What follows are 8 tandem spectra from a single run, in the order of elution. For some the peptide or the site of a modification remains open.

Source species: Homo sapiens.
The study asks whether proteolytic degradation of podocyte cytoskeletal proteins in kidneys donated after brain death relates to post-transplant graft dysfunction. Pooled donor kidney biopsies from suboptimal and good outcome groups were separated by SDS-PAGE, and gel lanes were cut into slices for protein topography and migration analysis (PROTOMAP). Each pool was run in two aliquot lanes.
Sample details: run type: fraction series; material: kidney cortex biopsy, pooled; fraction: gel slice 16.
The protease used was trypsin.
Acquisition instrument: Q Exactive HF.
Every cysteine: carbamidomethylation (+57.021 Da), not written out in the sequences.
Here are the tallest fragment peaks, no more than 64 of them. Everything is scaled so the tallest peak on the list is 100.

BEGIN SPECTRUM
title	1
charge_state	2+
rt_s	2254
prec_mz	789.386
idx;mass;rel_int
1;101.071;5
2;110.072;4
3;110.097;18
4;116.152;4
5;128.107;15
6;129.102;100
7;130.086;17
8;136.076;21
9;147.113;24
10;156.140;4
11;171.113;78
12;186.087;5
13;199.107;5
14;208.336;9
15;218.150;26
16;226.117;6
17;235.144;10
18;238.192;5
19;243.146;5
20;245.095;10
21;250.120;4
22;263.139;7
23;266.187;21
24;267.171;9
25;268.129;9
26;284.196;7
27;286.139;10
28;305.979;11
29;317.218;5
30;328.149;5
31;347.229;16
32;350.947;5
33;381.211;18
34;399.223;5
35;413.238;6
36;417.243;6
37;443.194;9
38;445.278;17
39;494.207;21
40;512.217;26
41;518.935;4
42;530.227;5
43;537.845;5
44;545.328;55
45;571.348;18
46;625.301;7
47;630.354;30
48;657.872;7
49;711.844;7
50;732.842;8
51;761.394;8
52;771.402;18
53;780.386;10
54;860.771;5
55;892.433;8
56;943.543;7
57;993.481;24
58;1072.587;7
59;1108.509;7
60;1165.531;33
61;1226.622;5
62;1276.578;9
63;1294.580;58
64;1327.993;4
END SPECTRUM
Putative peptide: [Acetyl]-LKEGDTMMGQQVAK (likely); LK[Acetyl]EGDTMMGQQVAK (unlikely)
The fragments leave the site open.
Source protein: Prostaglandin reductase 1 (PTGR1, Q14914); Residues: 57-70; Measured neutral mass: 1576.757 Da
Peak identities, taking the likeliest candidate: 101.07 = immonium Q; 128.11 = a1; 129.10 = y1-H2O; 130.09 = y1-NH3; 147.11 = y1; 218.15 = y2; 266.19 = b2-H2O; 267.17 = b2-NH3; 284.20 = b2; 317.22 = y3; 413.24 = b3; 445.28 = y4; 630.35 = y6; 711.84 = y13(2+); 761.39 = y7; 780.39 = precursor-H2O(2+); 892.43 = y8; 993.48 = y9; 1108.51 = y10; 1165.53 = y11; 1276.58 = y12-H2O; 1294.58 = y12

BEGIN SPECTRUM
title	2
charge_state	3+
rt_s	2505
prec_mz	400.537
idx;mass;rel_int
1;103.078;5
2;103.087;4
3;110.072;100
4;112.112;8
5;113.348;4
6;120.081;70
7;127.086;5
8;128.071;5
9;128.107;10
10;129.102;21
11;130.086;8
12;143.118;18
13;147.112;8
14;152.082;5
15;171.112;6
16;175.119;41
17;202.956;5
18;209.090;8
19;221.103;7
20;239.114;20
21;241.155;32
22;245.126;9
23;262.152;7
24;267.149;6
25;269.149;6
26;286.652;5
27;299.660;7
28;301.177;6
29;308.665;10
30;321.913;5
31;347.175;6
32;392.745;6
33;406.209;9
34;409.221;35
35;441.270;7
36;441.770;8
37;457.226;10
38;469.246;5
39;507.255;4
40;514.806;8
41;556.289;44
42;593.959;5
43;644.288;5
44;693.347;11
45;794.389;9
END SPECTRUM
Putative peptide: [Delta:H(2)C(2)]-LEHTHFFSR (probable)
Modifications: an acetaldehyde adduct on the N-terminus; Bond coverage: 7 of 8; Source protein: Ester hydrolase C11orf54 (C11orf54, Q9H0W9); Residues: 264-272; Measured neutral mass: 1198.589 Da
Peak identities: 110.07 = immonium H; 112.11 = a1; 120.08 = immonium F; 175.12 = y1; 221.10 = int(HT-H2O); 239.11 = int(HT); 241.16 = a2; 245.13 = y2-NH3; 262.15 = y2; 269.15 = b2; 347.18 = y5(2+); 406.21 = b3; 409.22 = y3; 457.23 = y7-H2O(2+); 507.26 = b4; 556.29 = y4; 693.35 = y5; 794.39 = y6

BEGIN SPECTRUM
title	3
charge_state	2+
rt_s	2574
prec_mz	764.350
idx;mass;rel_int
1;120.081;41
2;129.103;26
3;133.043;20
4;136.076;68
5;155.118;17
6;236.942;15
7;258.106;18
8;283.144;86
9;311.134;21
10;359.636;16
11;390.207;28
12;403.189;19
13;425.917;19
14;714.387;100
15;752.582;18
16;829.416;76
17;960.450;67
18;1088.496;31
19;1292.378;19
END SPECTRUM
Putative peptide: FYEQMN[Deamidated]GPVAGASR (probable)
Modifications: deamidation on N6; Bond coverage: 6 of 13; Source protein: Elongation factor 1-delta (EEF1D, P29692); Residues: 25-38; Measured neutral mass: 1526.685 Da
Peak identities: 120.08 = immonium F; 136.08 = immonium Y; 258.11 = int(EQ); 283.14 = a2; 311.13 = b2; 390.21 = y4; 714.39 = y8; 829.42 = y9; 960.45 = y10; 1088.50 = y11

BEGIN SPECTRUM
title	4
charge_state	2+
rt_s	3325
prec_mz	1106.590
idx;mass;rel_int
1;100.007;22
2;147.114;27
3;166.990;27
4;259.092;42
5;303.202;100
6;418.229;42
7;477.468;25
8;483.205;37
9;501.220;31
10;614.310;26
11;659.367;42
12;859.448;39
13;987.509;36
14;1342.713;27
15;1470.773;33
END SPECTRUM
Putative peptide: EIEELKQELIQAEIQN[Deamidated]GVK (confident)
Modifications: deamidation on N16; Bond coverage: 10 of 18; Source protein: Aminoacyl tRNA synthase complex-interacting multifunctional protein 1 (AIMP1, Q12904); Residues: 58-76; Measured neutral mass: 2211.165 Da
Peak identities: 147.11 = y1; 259.09 = int(EE); 303.20 = y3; 418.23 = y4; 483.21 = b4-H2O; 501.22 = b4; 614.31 = b5; 659.37 = y6; 859.45 = y8; 987.51 = y9; 1342.71 = y12; 1470.77 = y13

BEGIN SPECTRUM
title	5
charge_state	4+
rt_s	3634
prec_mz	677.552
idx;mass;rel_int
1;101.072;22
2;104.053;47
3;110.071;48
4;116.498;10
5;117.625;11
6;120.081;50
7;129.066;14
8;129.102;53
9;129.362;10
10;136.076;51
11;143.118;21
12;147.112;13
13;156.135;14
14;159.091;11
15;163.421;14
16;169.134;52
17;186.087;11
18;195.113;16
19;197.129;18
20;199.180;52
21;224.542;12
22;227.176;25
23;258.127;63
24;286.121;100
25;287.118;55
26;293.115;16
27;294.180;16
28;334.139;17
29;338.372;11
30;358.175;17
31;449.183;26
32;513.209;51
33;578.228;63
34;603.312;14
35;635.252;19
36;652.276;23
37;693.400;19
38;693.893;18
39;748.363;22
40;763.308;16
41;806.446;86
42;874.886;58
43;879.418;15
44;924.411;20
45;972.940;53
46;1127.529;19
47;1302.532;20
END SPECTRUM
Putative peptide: [Delta:H(2)C(2)]-VCYEGQPVGEFIHCLQNHPEHM (possible)
Measured neutral mass: 2706.179 Da
Peak identities: 101.07 = immonium Q; 104.05 = immonium M; 110.07 = immonium H; 120.08 = immonium F; 136.08 = immonium Y; 169.13 = int(PV-CO); 186.09 = int(GQ); 197.13 = int(PV); 258.13 = a2; 286.12 = b2; 287.12 = y2; 293.12 = int(YE); 334.14 = int(GEF); 449.18 = b3; 513.21 = y4; 578.23 = b4; 635.25 = b5; 763.31 = b6; 874.89 = y14(2+); 924.41 = y15(2+); 972.94 = y16(2+); 1302.53 = y10

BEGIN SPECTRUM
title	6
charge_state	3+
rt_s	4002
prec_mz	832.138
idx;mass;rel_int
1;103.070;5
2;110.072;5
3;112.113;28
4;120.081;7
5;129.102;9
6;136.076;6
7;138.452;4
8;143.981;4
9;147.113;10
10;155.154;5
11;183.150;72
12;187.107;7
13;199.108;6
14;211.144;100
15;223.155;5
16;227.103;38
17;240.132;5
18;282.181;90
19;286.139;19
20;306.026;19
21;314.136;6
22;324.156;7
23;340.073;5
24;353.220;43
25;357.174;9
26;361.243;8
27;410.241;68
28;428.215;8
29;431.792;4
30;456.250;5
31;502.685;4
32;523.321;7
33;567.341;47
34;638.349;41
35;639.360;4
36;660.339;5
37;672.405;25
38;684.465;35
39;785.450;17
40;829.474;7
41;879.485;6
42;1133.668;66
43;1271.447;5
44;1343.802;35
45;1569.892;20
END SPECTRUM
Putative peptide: [Delta:H(2)C(2)]-IAAAGLDVTSPEPLPTNHPLLTLK (probable)
Modifications: an acetaldehyde adduct on the N-terminus; Bond coverage: 13 of 23; Source protein: Glyoxylate reductase/hydroxypyruvate reductase (GRHPR, Q9UBQ7); Residues: 263-286; Measured neutral mass: 2493.392 Da
Peak identities: 110.07 = immonium H; 112.11 = a1; 129.10 = y1-H2O; 147.11 = y1; 183.15 = a2; 199.11 = int(PT); 211.14 = b2; 227.10 = int(PE); 282.18 = b3; 286.14 = int(GLD); 314.14 = int(SPE); 324.16 = int(PEP); 353.22 = b4; 357.17 = int(AGLD); 361.24 = y3; 410.24 = b5; 523.32 = b6; 567.34 = y10(2+); 638.35 = b7; 672.41 = y12(2+); 684.47 = y6; 785.45 = y14(2+); 879.49 = y16(2+); 1133.67 = y10; 1343.80 = y12; 1569.89 = y14

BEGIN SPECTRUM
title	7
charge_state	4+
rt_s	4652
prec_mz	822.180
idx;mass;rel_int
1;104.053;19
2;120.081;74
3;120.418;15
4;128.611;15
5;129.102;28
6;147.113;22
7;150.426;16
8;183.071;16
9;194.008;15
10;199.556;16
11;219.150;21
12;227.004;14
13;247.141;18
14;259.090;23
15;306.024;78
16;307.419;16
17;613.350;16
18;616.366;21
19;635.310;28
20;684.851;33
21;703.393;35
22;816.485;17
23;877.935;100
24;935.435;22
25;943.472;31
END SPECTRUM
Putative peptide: RFPQHTIM[Oxidation]AGNVVTGEMVEELILSGADIIK via the M+1 peak (probable)
Modifications: oxidation on M8; Bond coverage: 8 of 29; Source protein: GMP reductase 2 (GMPR2, Q9P2T1); Residues: 148-177; Measured neutral mass: 3284.691 Da (M+1 peak)
Peak identities: 104.05 = immonium M; 120.08 = immonium F; 129.10 = y1-H2O; 147.11 = y1; 616.37 = y6; 635.31 = b11(2+); 684.85 = b12(2+); 703.39 = y7; 816.49 = y8; 877.94 = b16(2+); 943.47 = b17(2+)

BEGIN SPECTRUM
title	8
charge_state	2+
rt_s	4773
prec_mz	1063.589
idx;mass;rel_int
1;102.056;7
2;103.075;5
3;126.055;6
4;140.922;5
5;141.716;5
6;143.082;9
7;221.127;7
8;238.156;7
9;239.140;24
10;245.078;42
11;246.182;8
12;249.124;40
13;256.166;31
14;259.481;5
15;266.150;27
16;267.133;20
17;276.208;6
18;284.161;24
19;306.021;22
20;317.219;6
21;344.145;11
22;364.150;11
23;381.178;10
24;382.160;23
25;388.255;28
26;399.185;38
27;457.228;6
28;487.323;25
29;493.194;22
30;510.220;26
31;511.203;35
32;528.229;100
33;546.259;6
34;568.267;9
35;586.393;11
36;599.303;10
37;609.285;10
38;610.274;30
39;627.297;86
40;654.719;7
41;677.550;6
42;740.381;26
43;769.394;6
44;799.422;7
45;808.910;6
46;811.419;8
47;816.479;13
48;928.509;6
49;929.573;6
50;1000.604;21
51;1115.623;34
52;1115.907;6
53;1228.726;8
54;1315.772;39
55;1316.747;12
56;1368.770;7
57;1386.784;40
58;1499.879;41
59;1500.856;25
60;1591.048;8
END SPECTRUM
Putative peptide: [Acetyl]-QLDEVLASIDALTEVVAAVK (unlikely)
Measured neutral mass: 2125.163 Da
Peak identities: 102.06 = immonium E; 143.08 = a1; 245.08 = int(DE); 246.18 = y2; 256.17 = a2; 266.15 = b2-H2O; 267.13 = b2-NH3; 284.16 = b2; 317.22 = y3; 344.15 = int(DEV); 381.18 = b3-H2O; 382.16 = b3-NH3; 388.26 = y4; 399.19 = b3; 457.23 = int(LDEV); 487.32 = y5; 510.22 = b4-H2O; 511.20 = b4-NH3; 528.23 = b4; 586.39 = y6; 599.30 = a5; 609.29 = b5-H2O; 610.27 = b5-NH3; 627.30 = b5; 740.38 = b6; 811.42 = b7; 816.48 = y8; 929.57 = y9; 1000.60 = y10; 1115.62 = y11; 1228.73 = y12; 1368.77 = y14-H2O; 1386.78 = y14; 1499.88 = y15